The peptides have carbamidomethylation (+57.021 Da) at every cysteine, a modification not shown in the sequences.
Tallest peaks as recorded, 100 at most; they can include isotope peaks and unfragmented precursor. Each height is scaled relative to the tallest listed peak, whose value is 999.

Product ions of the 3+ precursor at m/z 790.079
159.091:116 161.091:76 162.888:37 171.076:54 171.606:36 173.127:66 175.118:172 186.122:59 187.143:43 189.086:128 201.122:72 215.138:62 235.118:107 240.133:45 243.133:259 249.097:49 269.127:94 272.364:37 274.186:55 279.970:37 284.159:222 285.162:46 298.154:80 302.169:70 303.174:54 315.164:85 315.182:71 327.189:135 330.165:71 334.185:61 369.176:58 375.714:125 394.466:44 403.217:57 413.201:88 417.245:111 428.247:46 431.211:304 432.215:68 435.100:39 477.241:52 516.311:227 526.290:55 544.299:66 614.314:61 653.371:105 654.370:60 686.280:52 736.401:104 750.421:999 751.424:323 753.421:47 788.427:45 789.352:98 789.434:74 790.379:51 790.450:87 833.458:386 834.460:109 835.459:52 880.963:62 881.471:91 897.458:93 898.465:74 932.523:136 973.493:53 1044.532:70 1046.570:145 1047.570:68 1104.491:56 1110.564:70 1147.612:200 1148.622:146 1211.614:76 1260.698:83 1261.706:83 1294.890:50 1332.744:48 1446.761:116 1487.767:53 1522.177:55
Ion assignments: y1 = 175.118 | y2 = 274.186 | y3 = 417.245 | y4 = 516.311 | y5 = 653.371 | y5++ = 327.189 | y6 = 750.421 | y6++ = 375.714 | y7 = 897.458 | y9 = 1110.564 | y10 = 1211.614 | b2 = 189.086 | b3 = 302.169 | b4 = 431.211 | b5 = 544.299 | b8 = 973.493 | b9 = 1044.532 | y7-CH4SO = 833.458 | y8-CH4SO = 932.523 | y9-CH4SO = 1046.570 | y10-CH4SO = 1147.612 | y11-CH4SO = 1260.698 | y13-CH4SO = 1446.761 | b2-H2O = 171.076 | b3-H2O = 284.159 | b4-H2O = 413.201 | b5-H2O = 526.290 | a2 = 161.091 | a4 = 403.217 | SL-CO internal = 173.127 | LT-CO internal = 187.143 | SL internal = 201.122 | LT internal = 215.138 | PH internal = 235.118 | LE internal = 243.133 | KDA internal = 315.164 | WK internal = 315.182 | SLE internal = 330.165 | PHV internal = 334.185 | KDAL internal = 428.247 | PHVE(me) internal = 477.241 | imm W = 159.091 | b3-H2O isotope = 285.162 | b4 isotope = 432.215 | y5 isotope = 654.370 | y6 isotope = 751.424 | y7-CH4SO isotope = 834.460 | y7-CH4SO 2nd isotope = 835.459 | y7 isotope = 898.465 | y9-CH4SO isotope = 1047.570 | y10-CH4SO isotope = 1148.622 | y11-CH4SO isotope = 1261.706
Possible peptides:
1. TSLEIWKDALTNVM(ox)PHVE(me)VR (90%)
PTMs: oxidation on M14 and methylation on E18 | Elemental formula: C105H170N28O32S | Calculated monoisotopic mass: 2367.2257 Da | Share of listed intensity explained: 80% | Cleavages seen: 15 of 19 | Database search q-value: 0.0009 | Protein: Small ribosomal subunit protein uS7 (rpsG, A5FMY4) | Observed mass: 2367.215 Da

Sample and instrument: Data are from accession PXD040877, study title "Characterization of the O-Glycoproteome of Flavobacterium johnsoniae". The sample originates from Flavobacterium johnsoniae UW101. Recorded for this sample: strain: UW101; material: soluble fraction; extract: SDS-PAGE gel bands, trypsin digest. Proteins were proteolysed with trypsin. The experiment used Orbitrap Fusion Lumos as its mass spectrometer.